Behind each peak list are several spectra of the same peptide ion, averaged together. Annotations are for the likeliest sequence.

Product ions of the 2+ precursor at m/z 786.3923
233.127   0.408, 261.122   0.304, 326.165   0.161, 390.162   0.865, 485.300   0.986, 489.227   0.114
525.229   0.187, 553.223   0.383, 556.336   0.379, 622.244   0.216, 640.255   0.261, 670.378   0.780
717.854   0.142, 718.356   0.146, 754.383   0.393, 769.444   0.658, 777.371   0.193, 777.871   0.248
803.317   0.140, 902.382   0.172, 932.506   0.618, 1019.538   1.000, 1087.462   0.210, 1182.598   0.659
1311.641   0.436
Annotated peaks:
m/z 485.30: y4
m/z 556.34: y5 +A
m/z 670.38: y6 +N
m/z 769.44: y7 +V
m/z 932.51: y8 +Y
m/z 1019.54: y9 +S
m/z 1182.60: y10 +Y
m/z 1311.64: y11 +E
m/z 261.12: b2 +M[Oxidation]I
m/z 390.16: b3 +E
m/z 553.22: b4 +Y
m/z 640.26: b5 +S
m/z 803.32: b6 +Y
m/z 902.38: b7 +V
m/z 1087.46: b9 +NA
m/z 326.17: b3-CH4SO
m/z 489.23: b4-CH4SO
m/z 622.24: b5-H2O
m/z 233.13: a2
m/z 525.23: a4
m/z 754.38: p-CH4SO++
m/z 777.37: p-H2O++
m/z 777.87: p-NH3++
Interpretation: M[Oxidation]IEYSYVNAPLQK
Reliability: very strong, 99%
Mods: oxidation on M1 | Elemental formula: C71H110N16O22S | Theoretical neutral mass: 1570.7701 Da | Matched intensity: 97% | Bond coverage: 8 of 12

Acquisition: Derived from Zea mays. Precursors were fragmented using CID.